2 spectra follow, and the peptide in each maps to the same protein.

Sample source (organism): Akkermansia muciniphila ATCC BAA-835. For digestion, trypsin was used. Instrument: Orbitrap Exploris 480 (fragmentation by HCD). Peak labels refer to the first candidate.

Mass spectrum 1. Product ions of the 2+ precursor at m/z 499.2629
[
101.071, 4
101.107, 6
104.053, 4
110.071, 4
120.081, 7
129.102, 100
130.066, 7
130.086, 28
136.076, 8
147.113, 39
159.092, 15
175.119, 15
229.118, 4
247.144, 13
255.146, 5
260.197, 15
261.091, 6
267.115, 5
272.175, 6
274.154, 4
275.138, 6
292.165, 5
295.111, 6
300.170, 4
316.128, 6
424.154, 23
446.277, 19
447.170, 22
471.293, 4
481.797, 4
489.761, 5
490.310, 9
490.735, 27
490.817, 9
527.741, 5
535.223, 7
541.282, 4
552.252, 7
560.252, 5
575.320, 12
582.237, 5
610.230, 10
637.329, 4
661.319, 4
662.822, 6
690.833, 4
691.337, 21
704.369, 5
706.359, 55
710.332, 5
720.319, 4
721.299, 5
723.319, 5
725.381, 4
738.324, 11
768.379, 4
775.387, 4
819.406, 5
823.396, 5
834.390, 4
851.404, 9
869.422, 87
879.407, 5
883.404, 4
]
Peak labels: a1 (101.107); imm(M) (104.053); y1-H2O (129.102); y1-NH3 (130.086); imm(Y) (136.076); y1 (147.113); imm(W) (159.092); y2 (260.197); int(ME) (261.091); int(YM-CO) (267.115); int(WL-CO) (272.175); b2-H2O (274.154); b2-NH3 (275.138); b2 (292.165); int(YM) (295.111); int(WL) (300.170); int(EW) (316.128); int(YME) (424.154); y3 (446.277); int(MEW) (447.170); b4-NH3 (535.223); b4 (552.252); int(MEWL) (560.252); y4 (575.320); int(YMEW) (610.230); y5 (706.359); a5 (710.332); b5-H2O (720.319); b5-NH3 (721.299); b5 (738.324); b6-NH3 (834.390); b6 (851.404); y6 (869.422)
Proposed peptide: KYMEWLK, near certain, 99%

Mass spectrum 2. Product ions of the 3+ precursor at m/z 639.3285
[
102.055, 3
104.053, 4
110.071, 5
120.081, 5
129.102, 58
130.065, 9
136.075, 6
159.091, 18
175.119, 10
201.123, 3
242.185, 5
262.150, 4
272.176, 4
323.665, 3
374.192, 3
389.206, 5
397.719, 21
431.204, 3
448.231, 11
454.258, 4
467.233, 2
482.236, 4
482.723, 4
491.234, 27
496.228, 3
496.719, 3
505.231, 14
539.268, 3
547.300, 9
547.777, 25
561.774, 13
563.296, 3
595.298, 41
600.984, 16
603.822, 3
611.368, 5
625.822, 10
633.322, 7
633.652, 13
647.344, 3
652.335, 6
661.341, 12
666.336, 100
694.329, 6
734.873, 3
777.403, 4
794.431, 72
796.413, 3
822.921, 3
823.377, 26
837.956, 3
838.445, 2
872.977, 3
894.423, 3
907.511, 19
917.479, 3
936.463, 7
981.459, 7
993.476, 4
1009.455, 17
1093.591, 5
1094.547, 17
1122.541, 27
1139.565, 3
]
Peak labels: imm(E) (102.055); imm(M) (104.053); imm(F) (120.081); imm(Y) (136.075); imm(W) (159.091); y1 (175.119); int(LK) (242.185); y2 (262.150); y6-NH3²⁺ (389.206); y6²⁺ (397.719); y3-NH3 (431.204); y3 (448.231); y7²⁺ (454.258); b7-H2O²⁺ (496.228); b7-NH3²⁺ (496.719); b7²⁺ (505.231); y8²⁺ (547.300); b8²⁺ (561.774); b4 (563.296); y4 (595.298); y13³⁺ (600.984); b9²⁺ (625.822); precursor-H2O³⁺ (633.322); precursor-NH3³⁺ (633.652); b10-H2O²⁺ (652.335); b10²⁺ (661.341); y5 (666.336); b5 (694.329); b11²⁺ (734.873); y6-NH3 (777.403); y6 (794.431); y12²⁺ (822.921); b6 (823.377); y7 (907.511); a7 (981.459); b7 (1009.455); y8 (1093.591); a8 (1094.547); b8 (1122.541)
Proposed peptide: DRKYMEWLKAFWSR, near certain, 99%

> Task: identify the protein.
Beta-galactosidase (Amuc_0771, B2UQ71).

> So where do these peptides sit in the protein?
DRKYMEWLKAFWSR (212-225), KYMEWLK (214-220).

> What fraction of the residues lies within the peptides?
14 of 643 residues; coverage 2%.